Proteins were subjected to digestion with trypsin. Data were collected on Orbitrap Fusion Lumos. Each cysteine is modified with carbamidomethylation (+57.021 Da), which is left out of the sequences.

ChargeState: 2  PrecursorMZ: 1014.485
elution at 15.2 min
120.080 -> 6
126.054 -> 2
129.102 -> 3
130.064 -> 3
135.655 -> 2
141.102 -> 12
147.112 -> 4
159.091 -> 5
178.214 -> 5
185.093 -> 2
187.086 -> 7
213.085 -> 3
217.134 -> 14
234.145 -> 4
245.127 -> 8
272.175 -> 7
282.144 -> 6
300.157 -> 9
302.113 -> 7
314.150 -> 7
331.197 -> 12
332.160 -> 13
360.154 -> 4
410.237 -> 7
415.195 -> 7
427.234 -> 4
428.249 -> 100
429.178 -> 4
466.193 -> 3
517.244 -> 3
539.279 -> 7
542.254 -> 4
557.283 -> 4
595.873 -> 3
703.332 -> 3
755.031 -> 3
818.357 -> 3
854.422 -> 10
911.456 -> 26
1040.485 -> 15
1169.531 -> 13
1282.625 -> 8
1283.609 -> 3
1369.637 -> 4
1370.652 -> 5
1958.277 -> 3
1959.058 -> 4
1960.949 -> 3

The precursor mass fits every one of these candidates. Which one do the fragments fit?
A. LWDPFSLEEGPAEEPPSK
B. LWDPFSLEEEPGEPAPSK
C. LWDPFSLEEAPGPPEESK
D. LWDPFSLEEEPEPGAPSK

Selected: A, LWDPFSLEEGPAEEPPSK. Compare the matched b and y ions: 12 for A, 9 for B, 8 for C and 9 for D.

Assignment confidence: almost certain
Ion assignments:
- 147.112: y1
- 234.145: y2
- 331.197: y3
- 428.249: y4
- 557.283: y5
- 854.422: y8
- 911.456: y9
- 1040.485: y10
- 1169.531: y11
- 1282.625: y12
- 1369.637: y13
- 415.195: b3
- 129.102: y1-18
- 410.237: y4-18
- 539.279: y5-18
- 272.175: a2
- 185.093: PS internal
- 213.085: DP internal
- 217.134: PF-28 internal
- 245.127: PF internal
- 282.144: PPS internal
- 302.113: WD internal
- 314.150: PFS-18 internal
- 332.160: PFS internal
- 360.154: DPF internal
- 703.332: PFSLEE internal
- 120.080: F immonium
- 159.091: W immonium
- 1370.652: y13 isotope